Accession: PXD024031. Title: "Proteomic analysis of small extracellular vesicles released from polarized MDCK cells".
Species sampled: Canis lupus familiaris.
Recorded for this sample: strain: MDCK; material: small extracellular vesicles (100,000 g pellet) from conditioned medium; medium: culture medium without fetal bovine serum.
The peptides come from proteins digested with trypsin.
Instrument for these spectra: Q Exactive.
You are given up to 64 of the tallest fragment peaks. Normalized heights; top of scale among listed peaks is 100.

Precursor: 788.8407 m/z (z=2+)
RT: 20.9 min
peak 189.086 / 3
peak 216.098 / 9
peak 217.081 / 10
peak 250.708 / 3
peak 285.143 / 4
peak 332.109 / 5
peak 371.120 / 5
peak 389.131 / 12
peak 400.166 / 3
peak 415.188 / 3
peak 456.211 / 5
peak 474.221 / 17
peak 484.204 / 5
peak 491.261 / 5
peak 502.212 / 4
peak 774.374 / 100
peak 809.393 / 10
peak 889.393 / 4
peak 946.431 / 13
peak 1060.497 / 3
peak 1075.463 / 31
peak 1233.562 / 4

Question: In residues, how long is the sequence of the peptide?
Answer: The peptide is 15 residues long.

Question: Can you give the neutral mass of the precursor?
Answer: By the relation M = (m/z − 1.00728) × 2, M is 1575.667 Da.

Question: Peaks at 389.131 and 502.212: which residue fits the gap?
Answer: The spacing of 113.081 matches leucine or isoleucine (L/I), whose residue mass is 113.084.

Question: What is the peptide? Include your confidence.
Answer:
1. SEDGIEGDPGETQSR (99%)

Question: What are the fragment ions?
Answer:
a2 189.086
int QS 216.098
b2 217.081
b3 332.109
b4-H2O 371.120
b4 389.131
a5 474.221
b5-H2O 484.204
y4 491.261
b5 502.212
y7 774.374
y8 889.393
y9 946.431
y10 1075.463

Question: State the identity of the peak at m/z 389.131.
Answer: m/z 389.131 = b4; the first 4 residues (SEDG), charge 1+.

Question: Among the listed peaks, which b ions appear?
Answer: b2, b3, b4 and b5.

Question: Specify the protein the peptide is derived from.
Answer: AHNAK nucleoprotein (AHNAK, A0A8C0MJ24), residues 136 to 150.

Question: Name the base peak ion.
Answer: m/z: 774.374 | Ion: y7 | Description: the last 7 residues (PGETQSR), charge 1+